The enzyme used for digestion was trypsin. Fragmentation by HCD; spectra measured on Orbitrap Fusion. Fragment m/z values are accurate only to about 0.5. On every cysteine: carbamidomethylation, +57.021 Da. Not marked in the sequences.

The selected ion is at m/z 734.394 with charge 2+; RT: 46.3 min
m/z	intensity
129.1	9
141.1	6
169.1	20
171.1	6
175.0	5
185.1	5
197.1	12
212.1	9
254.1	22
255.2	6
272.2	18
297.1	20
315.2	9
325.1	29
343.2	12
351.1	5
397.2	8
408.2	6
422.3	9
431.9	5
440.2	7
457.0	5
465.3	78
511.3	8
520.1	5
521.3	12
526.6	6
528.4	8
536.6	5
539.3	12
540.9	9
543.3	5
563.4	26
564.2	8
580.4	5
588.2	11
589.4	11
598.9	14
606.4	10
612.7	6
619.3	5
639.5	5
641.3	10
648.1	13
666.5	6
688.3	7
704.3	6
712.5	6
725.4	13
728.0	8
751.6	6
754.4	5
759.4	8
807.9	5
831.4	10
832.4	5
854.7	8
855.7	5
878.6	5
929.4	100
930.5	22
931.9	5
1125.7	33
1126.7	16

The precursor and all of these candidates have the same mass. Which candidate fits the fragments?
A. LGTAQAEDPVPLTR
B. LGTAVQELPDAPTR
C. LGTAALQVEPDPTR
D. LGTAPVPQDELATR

The answer is D.

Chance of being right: 0.99
Peak labels: {"b2": 171.1, "y1": 175.0, "b3-H2O": 254.1, "b3": 272.2, "a4": 315.2, "b4-H2O": 325.1, "b4": 343.2, "b5-H2O": 422.3, "b5": 440.2, "y8^2": 465.3, "a6": 511.3, "b6-H2O": 521.3, "b6": 539.3, "y10^2": 563.4, "y11^2": 598.9, "y6": 704.3, "precursor-H2O^2": 725.4, "y8": 929.4, "y8 isotope": 930.5, "y10": 1125.7, "y10 isotope": 1126.7}